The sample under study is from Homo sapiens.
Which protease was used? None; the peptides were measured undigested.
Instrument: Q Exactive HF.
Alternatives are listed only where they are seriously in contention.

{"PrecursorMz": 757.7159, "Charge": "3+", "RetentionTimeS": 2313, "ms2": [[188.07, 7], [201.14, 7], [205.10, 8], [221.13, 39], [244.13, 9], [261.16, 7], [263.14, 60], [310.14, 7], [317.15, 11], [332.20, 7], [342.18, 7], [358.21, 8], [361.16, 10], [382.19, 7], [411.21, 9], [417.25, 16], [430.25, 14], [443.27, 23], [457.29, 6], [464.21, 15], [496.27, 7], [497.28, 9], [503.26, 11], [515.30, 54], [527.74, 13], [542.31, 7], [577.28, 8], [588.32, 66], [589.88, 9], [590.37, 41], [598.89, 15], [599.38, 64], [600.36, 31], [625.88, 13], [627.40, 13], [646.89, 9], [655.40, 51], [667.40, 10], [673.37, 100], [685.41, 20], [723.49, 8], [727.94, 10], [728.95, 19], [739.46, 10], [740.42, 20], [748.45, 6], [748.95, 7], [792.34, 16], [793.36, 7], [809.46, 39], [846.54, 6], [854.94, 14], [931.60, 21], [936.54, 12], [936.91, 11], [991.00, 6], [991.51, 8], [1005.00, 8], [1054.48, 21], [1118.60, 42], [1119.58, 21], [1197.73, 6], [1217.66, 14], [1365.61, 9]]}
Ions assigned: 263.14 (y2); 1054.48 (y9); 527.74 (y9 2+); 577.28 (y10 2+); 1365.61 (y12); 542.31 (b5); 655.40 (b6); 809.46 (b8); 1118.60 (b11); 1217.66 (b12); 854.94 (b17 2+); 1005.00 (b19 2+); 310.14 (int. PPD)
Assignment: SRQLGLPGPPDVPDHAAYHPF
Estimated confidence: 90%
Chemical formula: C104H151N29O29 | Mass error: +1.2 ppm | Intensity explained: 25% | Bond coverage: 8 of 20 | Source protein: Inter-alpha-trypsin inhibitor heavy chain H4 (ITIH4, Q14624) | Residues: 667-687 | Precursor neutral mass: 2270.126 Da | Residues whose order the peaks leave open: S1-G5, P7-G8, P10-D11, P13-A17, Y18-H19, P20-F21